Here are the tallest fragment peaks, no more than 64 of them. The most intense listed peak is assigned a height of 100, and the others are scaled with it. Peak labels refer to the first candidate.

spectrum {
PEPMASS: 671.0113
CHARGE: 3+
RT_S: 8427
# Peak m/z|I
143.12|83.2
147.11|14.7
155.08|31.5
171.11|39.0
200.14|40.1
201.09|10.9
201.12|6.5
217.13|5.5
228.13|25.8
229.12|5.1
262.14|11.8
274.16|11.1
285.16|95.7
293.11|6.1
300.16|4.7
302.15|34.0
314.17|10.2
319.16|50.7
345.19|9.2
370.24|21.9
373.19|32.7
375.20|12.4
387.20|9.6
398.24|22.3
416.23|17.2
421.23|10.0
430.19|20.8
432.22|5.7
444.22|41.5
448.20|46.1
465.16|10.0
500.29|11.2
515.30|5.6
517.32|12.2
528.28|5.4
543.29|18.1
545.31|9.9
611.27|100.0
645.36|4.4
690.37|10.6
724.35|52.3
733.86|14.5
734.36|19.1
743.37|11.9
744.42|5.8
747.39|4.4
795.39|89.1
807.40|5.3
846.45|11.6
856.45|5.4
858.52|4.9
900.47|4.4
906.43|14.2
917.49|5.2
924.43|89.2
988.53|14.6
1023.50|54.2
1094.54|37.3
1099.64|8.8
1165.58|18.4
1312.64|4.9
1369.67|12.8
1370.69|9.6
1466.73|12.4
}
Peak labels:
147.11	y1 +K
262.14	y2 +D
319.16	y3 +G
448.20	y4 +E
611.27	y5 +Y
724.35	y6 +L
795.39	y7 +A
924.43	y8 +E
1023.50	y9 +V
1094.54	y10 +A
1165.58	y11 +A
1312.64	y12 +F
1369.67	y13 +G
1466.73	y14 +P
733.86	y14(2+)
807.40	y15(2+) +F
171.11	b2 +GI
285.16	b3 +N
398.24	b4 +I
545.31	b5 +F
846.45	b8 +PGF
917.49	b9 +A
988.53	b10 +A
430.19	y4-H2O
906.43	y8-H2O
528.28	b5-NH3
900.47	b9-NH3
143.12	a2
370.24	a4
517.32	a5
155.08	int(PG)
200.14	int(IN-CO)
201.09	int(EA)
201.12	int(VE-CO)
228.13	int(IN)
229.12	int(VE)
293.11	int(YE)
300.16	int(AVE)
302.15	int(FPG)
314.17	int(EAL)
373.19	int(PGFA)
375.20	int(NIF)
444.22	int(PGFAA)
465.16	int(YEGD)
543.29	int(PGFAAV)
734.36	y14(2+) isotope
Rank 1: GINIFPGFAAVEALYEGDK
Match confidence: 99%
Chemical formula: C94H139N21O28; Monoisotopic mass: 2010.0098 Da; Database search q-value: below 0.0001; Protein: Electron transfer flavoprotein-ubiquinone oxidoreductase (B9G79_13825, A0A1Z3NAT1); Protein positions: 152-170; Residues whose order the peaks leave open: G1-I2

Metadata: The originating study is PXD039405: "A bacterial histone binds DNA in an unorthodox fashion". Experimental condition: organism: Bdellovibrio bacteriovorus; material: cells; extract: whole cell extract; method: Q Exactive, HCD, 120 min gradient. Cleaved with trypsin. Fragmentation mode: HCD.